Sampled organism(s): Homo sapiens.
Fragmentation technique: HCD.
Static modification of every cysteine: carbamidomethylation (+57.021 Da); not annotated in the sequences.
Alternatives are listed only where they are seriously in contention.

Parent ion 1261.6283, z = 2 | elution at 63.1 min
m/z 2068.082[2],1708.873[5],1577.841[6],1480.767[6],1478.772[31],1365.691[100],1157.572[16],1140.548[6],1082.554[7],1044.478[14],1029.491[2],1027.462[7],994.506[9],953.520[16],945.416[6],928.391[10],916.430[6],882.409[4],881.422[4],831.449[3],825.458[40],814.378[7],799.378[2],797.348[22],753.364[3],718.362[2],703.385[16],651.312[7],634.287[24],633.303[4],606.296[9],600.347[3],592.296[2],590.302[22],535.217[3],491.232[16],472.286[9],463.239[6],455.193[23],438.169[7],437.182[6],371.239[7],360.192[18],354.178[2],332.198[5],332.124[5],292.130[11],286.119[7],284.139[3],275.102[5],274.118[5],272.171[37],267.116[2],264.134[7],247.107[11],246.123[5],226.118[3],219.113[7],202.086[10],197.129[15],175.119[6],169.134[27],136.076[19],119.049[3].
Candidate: QYYPVYMVLPWEQPQQTVPR (confident)
Elemental formula: C119H172N28O31S
Calculated monoisotopic mass: 2521.2464 Da
Error: -1.7 ppm
Explained intensity: 84%
Backbone bonds with an ion: 15 of 19
Species: Homo sapiens
Order taken from the database: Q1-Y2, P4-V5, P10-W11, P14-Q15
Peak annotations: 1365.691 (y11); 825.458 (y7); 272.171 (y2); 1478.772 (y12); 169.134 (int. PV-CO); 634.287 (b5-NH3); 455.193 (b3); 590.302 (int. PVYMV); 797.348 (b6-NH3); 136.076 (imm(Y)); 360.192 (int. YPV); 953.520 (y8); 1157.572 (b9); 491.232 (int. PVYM); 703.385 (int. PVYMVL); 197.129 (int. PV); 1044.478 (b8); 292.130 (b2); 928.391 (b7-NH3); 472.286 (y4); 1027.462 (b8-NH3); 1082.554 (y9); 651.312 (b5); 371.239 (y3); 814.378 (b6); 264.134 (a2); 438.169 (b3-NH3); 945.416 (b7); 175.119 (y1); 1577.841 (y13); 437.182 (b3-H2O); 1140.548 (b9-NH3); 274.118 (b2-H2O); 275.102 (b2-NH3); 1708.873 (y14); 633.303 (b5-H2O); 284.139 (int. PW); 535.217 (b4-NH3); 226.118 (int. QP); 600.347 (y5); 354.178 (int. QPQ); 2068.082 (y17)